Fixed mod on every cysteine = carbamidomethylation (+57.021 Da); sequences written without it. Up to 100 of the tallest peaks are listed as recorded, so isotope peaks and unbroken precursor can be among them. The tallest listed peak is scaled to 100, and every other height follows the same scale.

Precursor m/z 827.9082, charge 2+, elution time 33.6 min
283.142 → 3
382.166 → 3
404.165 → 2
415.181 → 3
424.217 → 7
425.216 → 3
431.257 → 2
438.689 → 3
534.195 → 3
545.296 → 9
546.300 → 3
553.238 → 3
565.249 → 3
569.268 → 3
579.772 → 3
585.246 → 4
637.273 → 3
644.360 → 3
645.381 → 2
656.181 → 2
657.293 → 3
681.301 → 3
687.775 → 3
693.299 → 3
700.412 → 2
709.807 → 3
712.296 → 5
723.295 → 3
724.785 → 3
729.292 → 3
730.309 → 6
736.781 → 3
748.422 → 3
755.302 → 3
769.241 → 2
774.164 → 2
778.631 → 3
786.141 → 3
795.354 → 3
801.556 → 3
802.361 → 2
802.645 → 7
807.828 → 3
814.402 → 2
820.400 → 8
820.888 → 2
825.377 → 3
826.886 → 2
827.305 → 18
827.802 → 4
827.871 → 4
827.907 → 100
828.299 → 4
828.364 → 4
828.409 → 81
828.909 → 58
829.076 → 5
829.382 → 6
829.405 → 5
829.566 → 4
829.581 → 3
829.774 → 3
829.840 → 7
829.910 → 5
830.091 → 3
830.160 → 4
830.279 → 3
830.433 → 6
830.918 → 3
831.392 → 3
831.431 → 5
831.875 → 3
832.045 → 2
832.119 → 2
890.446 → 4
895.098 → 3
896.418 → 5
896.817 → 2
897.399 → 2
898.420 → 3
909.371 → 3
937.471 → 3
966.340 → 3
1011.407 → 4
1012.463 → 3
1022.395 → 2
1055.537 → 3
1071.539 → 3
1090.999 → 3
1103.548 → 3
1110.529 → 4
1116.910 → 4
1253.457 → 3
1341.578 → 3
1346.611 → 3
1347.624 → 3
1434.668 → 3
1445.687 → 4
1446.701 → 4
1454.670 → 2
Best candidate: not identified

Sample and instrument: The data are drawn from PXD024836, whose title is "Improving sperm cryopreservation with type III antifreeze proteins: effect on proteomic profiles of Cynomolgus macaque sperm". Experimental condition: organism: Macaca fascicularis; material: sperm. The digesting enzyme was trypsin. The instrument used was timsTOF Pro.